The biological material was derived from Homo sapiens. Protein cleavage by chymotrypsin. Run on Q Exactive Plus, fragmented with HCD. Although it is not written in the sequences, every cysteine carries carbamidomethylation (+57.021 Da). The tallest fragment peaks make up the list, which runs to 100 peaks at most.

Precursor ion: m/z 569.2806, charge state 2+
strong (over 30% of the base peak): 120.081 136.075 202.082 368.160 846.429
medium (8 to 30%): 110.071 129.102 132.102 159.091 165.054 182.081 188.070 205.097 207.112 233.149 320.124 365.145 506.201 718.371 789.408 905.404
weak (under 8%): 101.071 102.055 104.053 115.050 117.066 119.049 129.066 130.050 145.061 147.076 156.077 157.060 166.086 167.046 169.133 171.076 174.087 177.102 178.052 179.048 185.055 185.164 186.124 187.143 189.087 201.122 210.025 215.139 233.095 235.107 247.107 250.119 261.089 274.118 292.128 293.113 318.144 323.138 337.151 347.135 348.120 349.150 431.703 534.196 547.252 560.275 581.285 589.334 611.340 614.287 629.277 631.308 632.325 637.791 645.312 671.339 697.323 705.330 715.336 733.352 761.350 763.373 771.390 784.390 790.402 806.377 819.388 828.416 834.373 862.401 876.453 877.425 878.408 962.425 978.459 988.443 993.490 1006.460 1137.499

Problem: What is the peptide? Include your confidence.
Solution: SGFGAEREATL (99%)

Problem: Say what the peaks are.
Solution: F immonium 120.081, y8+ 846.429, y1+ 132.102, y2+ 233.149, y7+ 789.408, y6+ 718.371, b9+ 905.404, b3+ 292.128, b10+ 1006.460, y5+ 589.334, b2+ 145.061, prec-H2O++ 560.275, y8-H2O+ 828.416, E immonium 102.055, b8+ 834.373, y2-H2O+ 215.139, y9+ 993.490, b3-H2O+ 274.118, b10-H2O+ 988.443, a8+ 806.377, a2+ 117.066, b4+ 349.150, b7+ 705.330, a10+ 978.459, y7-H2O+ 771.390

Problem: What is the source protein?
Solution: Acyl-CoA dehydrogenase family member 11 (ACAD11, Q709F0), residues 34 to 44.